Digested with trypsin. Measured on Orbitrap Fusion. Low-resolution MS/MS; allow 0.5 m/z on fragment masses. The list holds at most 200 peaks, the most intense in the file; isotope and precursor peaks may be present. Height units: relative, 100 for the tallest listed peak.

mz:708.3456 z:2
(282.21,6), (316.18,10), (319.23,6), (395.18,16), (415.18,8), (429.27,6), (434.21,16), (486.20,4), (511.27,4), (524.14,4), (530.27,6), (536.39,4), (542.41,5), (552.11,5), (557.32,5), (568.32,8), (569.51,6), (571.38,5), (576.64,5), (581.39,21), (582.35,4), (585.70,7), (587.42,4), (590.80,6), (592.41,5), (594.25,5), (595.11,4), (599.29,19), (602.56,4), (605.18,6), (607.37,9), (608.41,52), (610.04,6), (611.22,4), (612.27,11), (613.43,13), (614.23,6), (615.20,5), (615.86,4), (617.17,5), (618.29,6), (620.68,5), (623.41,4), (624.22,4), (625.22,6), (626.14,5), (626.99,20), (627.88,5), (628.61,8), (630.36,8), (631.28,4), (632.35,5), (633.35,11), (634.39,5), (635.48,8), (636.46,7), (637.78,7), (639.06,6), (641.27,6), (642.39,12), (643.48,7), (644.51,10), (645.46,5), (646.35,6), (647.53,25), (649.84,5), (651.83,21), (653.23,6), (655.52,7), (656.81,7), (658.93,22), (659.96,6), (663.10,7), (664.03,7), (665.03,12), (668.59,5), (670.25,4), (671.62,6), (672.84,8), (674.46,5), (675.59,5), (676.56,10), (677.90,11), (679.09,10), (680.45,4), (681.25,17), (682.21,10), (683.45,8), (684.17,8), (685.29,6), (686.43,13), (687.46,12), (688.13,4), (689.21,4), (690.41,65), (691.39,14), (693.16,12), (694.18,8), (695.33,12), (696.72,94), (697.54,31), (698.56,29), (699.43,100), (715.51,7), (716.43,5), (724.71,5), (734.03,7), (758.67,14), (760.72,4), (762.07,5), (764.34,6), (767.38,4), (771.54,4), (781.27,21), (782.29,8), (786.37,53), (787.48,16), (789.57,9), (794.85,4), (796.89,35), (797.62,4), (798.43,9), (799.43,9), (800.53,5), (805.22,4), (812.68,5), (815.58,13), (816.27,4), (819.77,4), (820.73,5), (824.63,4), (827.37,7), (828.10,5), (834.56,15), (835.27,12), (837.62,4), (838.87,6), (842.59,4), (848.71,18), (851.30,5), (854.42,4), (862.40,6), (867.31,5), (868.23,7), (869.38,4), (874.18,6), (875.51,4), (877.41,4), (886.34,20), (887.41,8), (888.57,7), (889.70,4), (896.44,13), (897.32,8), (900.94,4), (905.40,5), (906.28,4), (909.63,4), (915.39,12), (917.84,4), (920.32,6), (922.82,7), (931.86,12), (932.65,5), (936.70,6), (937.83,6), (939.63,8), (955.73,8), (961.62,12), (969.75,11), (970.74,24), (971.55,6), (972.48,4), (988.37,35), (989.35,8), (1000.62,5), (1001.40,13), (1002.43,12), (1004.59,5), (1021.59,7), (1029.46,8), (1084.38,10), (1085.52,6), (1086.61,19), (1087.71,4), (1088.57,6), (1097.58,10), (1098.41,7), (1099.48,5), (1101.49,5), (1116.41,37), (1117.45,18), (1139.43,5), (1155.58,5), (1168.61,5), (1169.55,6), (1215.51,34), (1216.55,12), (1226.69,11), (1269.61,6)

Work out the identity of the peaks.
395.18: y3
608.41: y10^2
612.27: b6-18
658.93: y11^2
699.43: p-18^2
786.37: y6
787.48: y6 isotope
915.39: y7
1029.46: y8
1086.61: y9
1087.71: y9 isotope
1215.51: y10
1216.55: y10 isotope
1269.61: b11

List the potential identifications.
VTEGNEPFFFTK
ID confidence: 99%